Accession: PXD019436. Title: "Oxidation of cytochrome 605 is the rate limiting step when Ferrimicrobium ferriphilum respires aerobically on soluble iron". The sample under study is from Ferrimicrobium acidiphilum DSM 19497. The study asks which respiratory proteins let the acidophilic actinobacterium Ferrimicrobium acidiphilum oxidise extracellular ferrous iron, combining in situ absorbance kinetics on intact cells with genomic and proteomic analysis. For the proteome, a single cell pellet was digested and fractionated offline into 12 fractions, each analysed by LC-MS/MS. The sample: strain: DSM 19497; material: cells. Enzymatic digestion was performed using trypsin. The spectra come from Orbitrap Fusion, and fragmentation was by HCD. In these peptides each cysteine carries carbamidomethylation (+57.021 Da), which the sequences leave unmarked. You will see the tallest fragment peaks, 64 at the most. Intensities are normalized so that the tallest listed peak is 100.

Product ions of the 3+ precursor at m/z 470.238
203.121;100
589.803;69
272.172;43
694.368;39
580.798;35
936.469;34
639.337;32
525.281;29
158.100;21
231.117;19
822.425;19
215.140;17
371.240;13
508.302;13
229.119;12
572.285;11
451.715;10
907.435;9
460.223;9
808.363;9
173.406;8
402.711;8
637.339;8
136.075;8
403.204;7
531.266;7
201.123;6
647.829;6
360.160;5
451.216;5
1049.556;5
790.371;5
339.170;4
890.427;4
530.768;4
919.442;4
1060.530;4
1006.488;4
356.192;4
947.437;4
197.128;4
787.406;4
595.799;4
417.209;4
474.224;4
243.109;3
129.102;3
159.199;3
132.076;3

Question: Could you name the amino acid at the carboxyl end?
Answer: Arginine, written R.

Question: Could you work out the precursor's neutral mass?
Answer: Neutral mass = 3 × (m/z − 1.00728) = 1407.692 Da.

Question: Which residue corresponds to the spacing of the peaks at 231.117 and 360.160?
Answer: gap=129.043; residue=glutamate (E); residue mass=129.043

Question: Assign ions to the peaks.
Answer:
  272.172 y(2)
  371.240 y(3)
  508.302 y(4)
  637.339 y(5)
  694.368 y(6)
  822.425 y(7)
  936.469 y(8)
  1049.556 y(9)
  525.281 y(9)++
  589.803 y(10)++
  639.337 y(11)++
  231.117 b(2)
  360.160 b(3)
  339.170 y(6)-NH3++
  402.711 y(7)-H2O++
  403.204 y(7)-NH3++
  919.442 y(8)-NH3
  460.223 y(8)-NH3++
  580.798 y(10)-H2O++
  203.121 a(2)
  197.128 internal-VP
  201.123 internal-VE-CO
  229.119 internal-VE
  243.109 internal-NQ
  356.192 internal-INQ

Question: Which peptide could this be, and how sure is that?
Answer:
1. MVEINQGEHVPR	high

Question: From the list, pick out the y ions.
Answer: y2, y3, y4, y5, y6, y7, y8, y9, y10 and y11.